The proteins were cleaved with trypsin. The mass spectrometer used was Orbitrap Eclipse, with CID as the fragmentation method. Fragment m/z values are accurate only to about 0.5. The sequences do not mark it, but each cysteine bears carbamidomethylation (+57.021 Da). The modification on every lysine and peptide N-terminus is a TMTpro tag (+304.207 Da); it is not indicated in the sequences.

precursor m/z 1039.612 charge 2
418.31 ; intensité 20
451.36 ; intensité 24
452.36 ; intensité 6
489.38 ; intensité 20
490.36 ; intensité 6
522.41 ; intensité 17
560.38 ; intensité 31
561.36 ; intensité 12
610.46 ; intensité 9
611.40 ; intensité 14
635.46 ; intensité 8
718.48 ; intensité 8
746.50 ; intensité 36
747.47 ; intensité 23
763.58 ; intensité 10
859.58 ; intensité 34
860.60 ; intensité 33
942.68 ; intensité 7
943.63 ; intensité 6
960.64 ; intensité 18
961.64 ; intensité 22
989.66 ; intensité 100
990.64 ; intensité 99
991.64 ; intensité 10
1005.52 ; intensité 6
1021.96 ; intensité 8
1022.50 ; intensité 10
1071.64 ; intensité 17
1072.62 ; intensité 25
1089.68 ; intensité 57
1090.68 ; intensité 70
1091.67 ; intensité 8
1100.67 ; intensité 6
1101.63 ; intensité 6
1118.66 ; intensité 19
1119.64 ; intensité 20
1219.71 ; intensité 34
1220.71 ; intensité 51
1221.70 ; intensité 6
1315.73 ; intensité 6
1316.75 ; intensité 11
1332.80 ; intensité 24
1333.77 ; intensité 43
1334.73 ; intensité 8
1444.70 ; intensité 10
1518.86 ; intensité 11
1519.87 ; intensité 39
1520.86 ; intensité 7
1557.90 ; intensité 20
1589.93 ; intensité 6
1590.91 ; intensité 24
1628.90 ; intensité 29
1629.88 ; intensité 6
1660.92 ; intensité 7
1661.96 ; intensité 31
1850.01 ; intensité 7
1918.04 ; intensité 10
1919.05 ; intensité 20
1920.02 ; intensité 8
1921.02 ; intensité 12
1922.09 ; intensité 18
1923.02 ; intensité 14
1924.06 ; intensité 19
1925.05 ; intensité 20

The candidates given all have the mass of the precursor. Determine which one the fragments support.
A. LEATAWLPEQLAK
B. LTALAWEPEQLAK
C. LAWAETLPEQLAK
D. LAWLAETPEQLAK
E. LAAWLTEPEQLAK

Best fit: E
b and y ions matched to peaks: 9 for A, 11 for B, 13 for C, 15 for D and 20 for E.

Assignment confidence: 99%
Peak assignments: 989.66 = y6; 1089.68 = b7; 746.50 = b4; 1219.71 = y8; 859.58 = b5; 560.38 = b3; 1332.80 = y9; 451.36 = y1; 489.38 = b2; 418.31 = b1; 1118.66 = y7; 960.64 = b6; 1071.64 = b7-18; 522.41 = y2; 561.36 = b3 isotope; 1518.86 = y10; 763.58 = y4; 610.46 = y8^2+; 635.46 = y3; 718.48 = a4; 1660.92 = y12; 942.68 = b6-18; 490.36 = b2 isotope; 1589.93 = y11; 452.36 = y1 isotope; 1100.67 = y7-18